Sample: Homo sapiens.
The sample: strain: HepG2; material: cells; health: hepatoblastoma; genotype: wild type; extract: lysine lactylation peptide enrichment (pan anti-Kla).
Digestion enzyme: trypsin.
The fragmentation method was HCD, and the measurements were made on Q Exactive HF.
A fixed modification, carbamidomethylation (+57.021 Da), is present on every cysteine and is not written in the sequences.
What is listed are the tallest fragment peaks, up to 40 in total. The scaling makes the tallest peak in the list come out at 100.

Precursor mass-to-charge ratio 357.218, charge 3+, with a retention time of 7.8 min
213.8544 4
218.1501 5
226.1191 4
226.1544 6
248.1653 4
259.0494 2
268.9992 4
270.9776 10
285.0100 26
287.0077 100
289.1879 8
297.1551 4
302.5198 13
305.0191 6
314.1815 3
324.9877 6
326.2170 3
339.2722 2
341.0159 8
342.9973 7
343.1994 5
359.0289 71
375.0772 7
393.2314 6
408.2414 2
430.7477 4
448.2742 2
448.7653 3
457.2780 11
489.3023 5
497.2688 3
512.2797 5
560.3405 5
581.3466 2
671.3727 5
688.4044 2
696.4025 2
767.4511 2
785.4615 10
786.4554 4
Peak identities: y2 218.1501; y3 289.1879; y7 2+ 393.2314; y8-NH3 2+ 448.7653; y8 2+ 457.2780; y4 489.3023; y5 560.3405; b6 581.3466; y6-NH3 671.3727; y6 688.4044; y7 785.4615
First choice: GVKPQAK(+72.02)AAK
Confidence: likely
Precursor neutral mass: 1068.632 Da